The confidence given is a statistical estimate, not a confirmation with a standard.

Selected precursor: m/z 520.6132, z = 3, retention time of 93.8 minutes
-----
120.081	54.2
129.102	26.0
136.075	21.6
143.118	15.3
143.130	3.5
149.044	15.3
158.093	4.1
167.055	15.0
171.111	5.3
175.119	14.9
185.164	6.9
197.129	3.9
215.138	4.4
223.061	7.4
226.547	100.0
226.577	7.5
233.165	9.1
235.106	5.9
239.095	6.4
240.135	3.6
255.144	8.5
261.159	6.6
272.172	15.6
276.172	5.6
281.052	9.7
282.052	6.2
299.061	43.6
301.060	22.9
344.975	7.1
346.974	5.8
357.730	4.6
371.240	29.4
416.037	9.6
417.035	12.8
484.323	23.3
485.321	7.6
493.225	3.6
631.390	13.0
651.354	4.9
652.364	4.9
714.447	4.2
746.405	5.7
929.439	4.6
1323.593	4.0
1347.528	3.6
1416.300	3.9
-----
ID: FKLFDYDFIVPR
Match probability: 99%
Calculated monoisotopic mass: 1558.8184 Da
Intensity explained: 33%
Bonds covered: 7 of 11
From protein: Uncharacterized protein (Ferpe_2000, H9UEV5)
Position in protein: 77-88
Protein's organism: Fervidobacterium pennivorans
Termini: one end was not made by the enzyme
Ion assignments:
-----
120.081	54.2 "immonium F"
129.102	26.0 "unassigned"
136.075	21.6 "immonium Y"
143.118	15.3 "unassigned"
143.130	3.5 "unassigned"
149.044	15.3 "unassigned"
158.093	4.1 "y1-NH3"
167.055	15.0 "unassigned"
171.111	5.3 "unassigned"
175.119	14.9 "y1"
185.164	6.9 "unassigned"
197.129	3.9 "unassigned"
215.138	4.4 "unassigned"
223.061	7.4 "unassigned"
226.547	100.0 "unassigned"
226.577	7.5 "unassigned"
233.165	9.1 "unassigned"
235.106	5.9 "unassigned"
239.095	6.4 "unassigned"
240.135	3.6 "unassigned"
255.144	8.5 "y2-NH3"
261.159	6.6 "unassigned"
272.172	15.6 "y2"
276.172	5.6 "b2"
281.052	9.7 "unassigned"
282.052	6.2 "unassigned"
299.061	43.6 "unassigned"
301.060	22.9 "unassigned"
344.975	7.1 "unassigned"
346.974	5.8 "unassigned"
357.730	4.6 "unassigned"
371.240	29.4 "y3"
416.037	9.6 "unassigned"
417.035	12.8 "unassigned"
484.323	23.3 "y4"
485.321	7.6 "unassigned"
493.225	3.6 "unassigned"
631.390	13.0 "y5"
651.354	4.9 "b5"
652.364	4.9 "unassigned"
714.447	4.2 "unassigned"
746.405	5.7 "unassigned"
929.439	4.6 "b7"
1323.593	4.0 "unassigned"
1347.528	3.6 "unassigned"
1416.300	3.9 "unassigned"
-----

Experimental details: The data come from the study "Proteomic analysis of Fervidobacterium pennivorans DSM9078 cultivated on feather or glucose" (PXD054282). Taxonomy: Fervidobacterium pennivorans DSM 9078. The sample: strain: DSM 9078; genome: CP003260. Proteolysis was carried out with trypsin. MS instrument: Orbitrap Exploris 480.